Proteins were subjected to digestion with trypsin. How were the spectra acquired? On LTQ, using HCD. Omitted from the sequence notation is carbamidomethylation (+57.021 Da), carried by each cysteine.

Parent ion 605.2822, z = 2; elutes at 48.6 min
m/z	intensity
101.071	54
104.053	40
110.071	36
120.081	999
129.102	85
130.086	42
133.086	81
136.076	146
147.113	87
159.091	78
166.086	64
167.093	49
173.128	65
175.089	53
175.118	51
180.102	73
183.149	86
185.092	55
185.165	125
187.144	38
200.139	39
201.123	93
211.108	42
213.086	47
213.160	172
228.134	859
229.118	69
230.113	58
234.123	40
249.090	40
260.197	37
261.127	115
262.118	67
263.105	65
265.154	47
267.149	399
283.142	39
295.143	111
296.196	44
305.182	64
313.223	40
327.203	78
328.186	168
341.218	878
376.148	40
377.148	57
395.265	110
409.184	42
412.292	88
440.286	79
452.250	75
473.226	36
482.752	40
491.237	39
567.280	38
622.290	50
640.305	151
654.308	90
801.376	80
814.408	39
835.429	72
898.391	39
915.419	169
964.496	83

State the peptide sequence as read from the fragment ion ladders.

Precursor m/z = 605.2822, charge = 2+, neutral mass = 1208.550 Da.

y series from the C-terminal end, starting value H2O + H+ (19.018):
y1 147.113: +128.095 = K
y3 305.182: +158.069 = tentatively A + S, or G + T, order unknown
y4 452.250: +147.068 = F
y5 567.280: +115.030 = D
y6 654.308: +87.028 = S
y7 801.376: +147.068 = F
y8 915.419: +114.043 = N
Last y ion to whole peptide (MH+): 294.14 = a gap consistent with F + F

We read the b series from the N-terminus, starting from a proton (1.007):
b2 295.143: +294.136 = a gap consistent with F + F
b3 409.184: +114.041 = N

The steps fix [294.136 Da]NFSDF[158.069 Da]K, where a mass stands for residues that they leave open.

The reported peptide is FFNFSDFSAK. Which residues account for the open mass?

FF accounts for the 294.136 gap (calc. 294.137).
SA accounts for the 158.069 gap (calc. 158.069).
Its calculated mass is 1208.550 Da, and the precursor gives 1208.550.

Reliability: 0.99
Ion assignments: [(120.081, "F immonium"), (129.102, "y1-H2O"), (130.086, "y1-NH3"), (147.113, "y1"), (200.139, "y2-H2O"), (201.123, "y2-NH3"), (267.149, "a2"), (295.143, "b2"), (305.182, "y3"), (409.184, "b3"), (452.250, "y4"), (567.280, "y5"), (654.308, "y6"), (801.376, "y7"), (898.391, "y8-NH3"), (915.419, "y8")]